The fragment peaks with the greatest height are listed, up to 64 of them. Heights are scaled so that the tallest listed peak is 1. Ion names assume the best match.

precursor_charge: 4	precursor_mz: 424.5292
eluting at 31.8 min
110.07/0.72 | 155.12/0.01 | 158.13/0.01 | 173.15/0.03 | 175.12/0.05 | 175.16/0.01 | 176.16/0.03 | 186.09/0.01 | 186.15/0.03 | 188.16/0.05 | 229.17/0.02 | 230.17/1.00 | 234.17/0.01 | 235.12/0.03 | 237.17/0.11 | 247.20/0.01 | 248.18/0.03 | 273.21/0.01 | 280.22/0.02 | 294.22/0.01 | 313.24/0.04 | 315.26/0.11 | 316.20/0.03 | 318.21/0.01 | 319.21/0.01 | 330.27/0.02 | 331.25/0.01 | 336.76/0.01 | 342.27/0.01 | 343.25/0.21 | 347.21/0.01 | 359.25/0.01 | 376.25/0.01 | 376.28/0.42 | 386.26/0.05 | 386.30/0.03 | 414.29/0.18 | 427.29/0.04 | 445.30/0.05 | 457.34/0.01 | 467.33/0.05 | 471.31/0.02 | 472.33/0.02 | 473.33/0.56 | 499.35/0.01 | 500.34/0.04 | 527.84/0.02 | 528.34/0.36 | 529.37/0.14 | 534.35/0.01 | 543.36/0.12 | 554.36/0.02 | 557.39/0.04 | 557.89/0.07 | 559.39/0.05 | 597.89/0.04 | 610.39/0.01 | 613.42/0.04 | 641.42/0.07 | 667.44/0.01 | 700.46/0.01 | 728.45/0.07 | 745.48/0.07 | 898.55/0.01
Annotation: {"y1": 376.28, "y2": 473.33, "y2 2+": 237.17, "y3": 610.39, "y5 2+": 527.84, "b1": 343.25, "b2": 414.29, "b3": 528.34, "b4": 641.42, "b5": 728.45, "b6 2+": 543.36, "y1-NH3": 359.25, "b6-H2O 2+": 534.35, "a1": 315.26, "a2": 386.30, "a3": 500.34, "a4": 613.42, "a5": 700.46, "internal-AN": 186.09, "internal-HP": 235.12, "internal-SK(tmt)-H2O": 427.29, "internal-SK(tmt)": 445.30, "imm(H)": 110.07, "intact tag": 230.17}
Shortlist:
- (tmt)-LANLSK(tmt)HPK(tmt) 0.99
PTMs: a TMT 6/10/11-plex tag on the N-terminus, a TMT 6/10/11-plex tag on K6 and a TMT 6/10/11-plex tag on K9 | Formula: C69[13C]12H138N17[15N]3O18 | Precursor mass error: +3.8 ppm | Matched intensity: 78% | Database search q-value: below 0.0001 | Protein: Creatine kinase M-type (Ckm, P07310) | Measured neutral mass: 1694.088 Da | Order not shown by the fragments: none

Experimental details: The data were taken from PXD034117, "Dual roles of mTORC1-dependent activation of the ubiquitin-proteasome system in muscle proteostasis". The specimen is from Mus musculus. Conditions of this sample: material: skeletal muscle. Peptides were generated by digestion with trypsin. Instrument of acquisition: Q Exactive HF.